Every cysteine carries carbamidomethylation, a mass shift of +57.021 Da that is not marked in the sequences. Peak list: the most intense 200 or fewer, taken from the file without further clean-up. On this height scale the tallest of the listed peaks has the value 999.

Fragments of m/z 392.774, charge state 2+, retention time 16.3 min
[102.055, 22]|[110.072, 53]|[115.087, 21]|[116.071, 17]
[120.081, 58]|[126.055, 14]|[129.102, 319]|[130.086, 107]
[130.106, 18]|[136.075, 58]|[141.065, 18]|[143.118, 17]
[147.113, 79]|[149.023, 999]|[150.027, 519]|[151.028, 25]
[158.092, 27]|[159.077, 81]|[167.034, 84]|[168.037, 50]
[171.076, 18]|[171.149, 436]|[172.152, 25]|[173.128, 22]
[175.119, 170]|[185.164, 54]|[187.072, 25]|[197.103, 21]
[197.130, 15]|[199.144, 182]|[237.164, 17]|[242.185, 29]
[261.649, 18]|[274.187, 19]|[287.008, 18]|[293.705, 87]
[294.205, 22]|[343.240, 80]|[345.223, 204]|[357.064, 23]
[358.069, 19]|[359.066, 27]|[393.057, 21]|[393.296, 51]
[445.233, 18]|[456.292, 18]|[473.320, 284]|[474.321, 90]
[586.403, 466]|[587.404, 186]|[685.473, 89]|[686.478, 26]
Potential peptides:
#1 VVLKAVR	firm
Molecular formula: C36H69N11O8; Calculated mass: 783.5331 Da; Matched intensity: 46%; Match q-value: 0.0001; Protein: Extracellular serine/threonine protein kinase FAM20C (FAM20C, Q8IXL6)
Peak labels:
mz,ion
175.12,y1
274.19,y2
345.22,y3
473.32,y4
237.16,y4++
586.40,y5
293.71,y5++
685.47,y6
343.24,y6++
199.14,b2
158.09,y1-NH3
456.29,y4-NH3
171.15,a2
242.19,int LK
172.15,a2 isotope
294.21,y5++ isotope
474.32,y4 isotope
587.40,y5 isotope
686.48,y6 isotope

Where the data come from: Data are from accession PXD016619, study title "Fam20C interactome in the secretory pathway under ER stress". Sample species: Homo sapiens. Sample details: strain: HepG2; material: cells; genotype: FLAG-tagged Fam20C overexpression; extract: anti-FLAG immunoprecipitation, in-gel digest. Cleavage enzyme: trypsin. MS/MS on Q Exactive, fragmentation by HCD.